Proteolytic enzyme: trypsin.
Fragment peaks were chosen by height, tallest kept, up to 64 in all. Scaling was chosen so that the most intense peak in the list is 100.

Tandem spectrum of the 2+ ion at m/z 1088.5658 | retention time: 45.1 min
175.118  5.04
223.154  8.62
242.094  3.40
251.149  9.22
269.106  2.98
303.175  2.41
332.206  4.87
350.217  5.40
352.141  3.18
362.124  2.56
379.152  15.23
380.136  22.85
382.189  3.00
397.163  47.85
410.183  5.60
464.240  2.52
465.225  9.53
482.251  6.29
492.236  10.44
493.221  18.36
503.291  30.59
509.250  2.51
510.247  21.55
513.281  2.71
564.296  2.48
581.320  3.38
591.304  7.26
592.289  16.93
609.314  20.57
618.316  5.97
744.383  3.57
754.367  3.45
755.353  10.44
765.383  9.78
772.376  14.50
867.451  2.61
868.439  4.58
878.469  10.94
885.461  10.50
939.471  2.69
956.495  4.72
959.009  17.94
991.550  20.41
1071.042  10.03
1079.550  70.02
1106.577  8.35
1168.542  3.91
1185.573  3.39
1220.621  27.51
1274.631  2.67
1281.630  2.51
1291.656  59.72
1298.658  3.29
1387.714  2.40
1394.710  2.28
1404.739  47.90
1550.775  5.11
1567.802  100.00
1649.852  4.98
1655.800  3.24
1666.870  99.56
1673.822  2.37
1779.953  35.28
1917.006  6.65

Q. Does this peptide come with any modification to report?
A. Nope.

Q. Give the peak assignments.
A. 175.118 is y_1 | 303.175 is y_2 | 503.291 is y_4 | 618.316 is y_5 | 765.383 is y_6 | 878.469 is y_7 | 991.550 is y_8 | 1106.577 is y_9 | 1220.621 is y_10 | 1291.656 is y_11 | 1404.739 is y_12 | 1567.802 is y_13 | 1666.870 is y_14 | 1779.953 is y_15 | 1917.006 is y_16 | 959.009 is y_16^2 | 397.163 is b_3 | 510.247 is b_4 | 609.314 is b_5 | 772.376 is b_6 | 885.461 is b_7 | 956.495 is b_8 | 1185.573 is b_10 | 1298.658 is b_11 | 1673.822 is b_14 | 1274.631 is y_11-17 | 1387.714 is y_12-17 | 1550.775 is y_13-17 | 1649.852 is y_14-17 | 242.094 is b_2-18 | 379.152 is b_3-18 | 380.136 is b_3-17 | 492.236 is b_4-18 | 493.221 is b_4-17 | 591.304 is b_5-18 | 592.289 is b_5-17 | 754.367 is b_6-18 | 755.353 is b_6-17 | 867.451 is b_7-18 | 868.439 is b_7-17 | 939.471 is b_8-17 | 1168.542 is b_10-17 | 1281.630 is b_11-17 | 1394.710 is b_12-17 | 482.251 is a_4 | 581.320 is a_5 | 744.383 is a_6 | 1079.550 is precursor-18^2 | 223.154 is internal HI-28 | 251.149 is internal HI | 269.106 is internal MH | 350.217 is internal HIV | 382.189 is internal MHI | 513.281 is internal HIVY

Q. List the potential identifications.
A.
  QMHIVYLANDILFDSLQR [99%]

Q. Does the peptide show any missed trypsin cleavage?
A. None were missed.

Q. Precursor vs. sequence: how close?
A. The computed m/z is 1088.5646; the error is therefore +1.1 ppm.

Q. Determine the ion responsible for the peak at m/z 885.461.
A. The annotation at m/z 885.461 is b_7, which stands for the first 7 residues (QMHIVYL), charge 1+.

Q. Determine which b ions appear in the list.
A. b3, b4, b5, b6, b7, b8, b10, b11 and b14.